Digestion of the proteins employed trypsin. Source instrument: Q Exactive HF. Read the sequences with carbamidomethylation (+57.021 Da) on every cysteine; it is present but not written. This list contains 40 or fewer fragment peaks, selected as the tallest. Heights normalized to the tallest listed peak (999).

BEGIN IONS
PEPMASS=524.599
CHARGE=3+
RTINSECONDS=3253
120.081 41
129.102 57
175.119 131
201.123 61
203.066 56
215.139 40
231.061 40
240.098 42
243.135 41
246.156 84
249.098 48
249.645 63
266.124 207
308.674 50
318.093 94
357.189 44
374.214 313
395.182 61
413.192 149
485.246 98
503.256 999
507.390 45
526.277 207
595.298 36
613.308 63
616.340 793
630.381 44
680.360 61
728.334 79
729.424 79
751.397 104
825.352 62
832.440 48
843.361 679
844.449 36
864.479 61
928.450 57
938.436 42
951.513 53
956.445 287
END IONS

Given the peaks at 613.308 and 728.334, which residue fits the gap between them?
With a residue mass of 115.027, aspartate (D) matches the gap of 115.026.

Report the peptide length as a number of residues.
Length: 13 residues.

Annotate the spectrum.
immonium F 120.081 | y1 175.119 | int IS 201.123 | int SD 203.066 | int LE-CO 215.139 | int DD 231.061 | int LE 243.135 | y2 246.156 | b2-NH3 249.098 | b2 266.124 | y5^2 308.674 | int SDD 318.093 | y3-NH3 357.189 | y3 374.214 | b3-H2O 395.182 | b3 413.192 | y4-H2O 485.246 | y4 503.256 | b4 526.277 | b5-H2O 595.298 | b5 613.308 | y5 616.340 | b6 728.334 | y6 729.424 | b7-H2O 825.352 | b7 843.361 | y7 844.449 | a8 928.450 | b8-H2O 938.436 | b8 956.445

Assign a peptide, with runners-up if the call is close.
- HQFISDDLLEQAR, secure, 99%